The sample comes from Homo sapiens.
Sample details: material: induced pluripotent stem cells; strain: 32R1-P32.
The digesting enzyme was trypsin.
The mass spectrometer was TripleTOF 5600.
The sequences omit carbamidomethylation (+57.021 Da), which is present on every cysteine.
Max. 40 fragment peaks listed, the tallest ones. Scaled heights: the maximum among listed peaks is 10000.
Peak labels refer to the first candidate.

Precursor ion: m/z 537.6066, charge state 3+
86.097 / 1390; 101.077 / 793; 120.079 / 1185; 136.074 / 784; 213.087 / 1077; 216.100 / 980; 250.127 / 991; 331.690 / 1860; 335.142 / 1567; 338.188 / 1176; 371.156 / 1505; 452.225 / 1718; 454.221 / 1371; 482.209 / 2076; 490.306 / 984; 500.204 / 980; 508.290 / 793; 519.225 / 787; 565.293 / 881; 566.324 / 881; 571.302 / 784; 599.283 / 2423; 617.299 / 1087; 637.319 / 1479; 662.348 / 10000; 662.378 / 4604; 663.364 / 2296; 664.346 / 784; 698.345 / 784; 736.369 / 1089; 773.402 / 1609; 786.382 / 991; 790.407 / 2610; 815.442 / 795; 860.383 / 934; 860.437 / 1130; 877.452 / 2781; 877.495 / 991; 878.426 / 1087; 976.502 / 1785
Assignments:
mz,ion
86.097,Imm-L/I
120.079,Imm-F
136.074,Imm-Y
213.087,b2-H2O
216.100,internal SQ
331.690,y5++
338.188,y2
371.156,b4-H2O
452.225,y3
617.299,b6-H2O
662.348,y11++
773.402,y6-NH3
790.407,y6
860.437,y7-NH3
877.452,y7
976.502,y8
Shortlist: {"[Acetyl]-STGTFVVSQPLNYR": "99%"}
PTMs: acetylation on the N-terminus; Chemical formula: C72H111N19O23; Calculated monoisotopic mass: 1609.8100 Da; Intensity explained: 51%; Cleavages seen: 7 of 13; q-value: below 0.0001; From protein: 4-trimethylaminobutyraldehyde dehydrogenase (ALDH9A1, P49189); Residues the ladder does not order: S1-G3, T4-V6, P10-L11, Y13-R14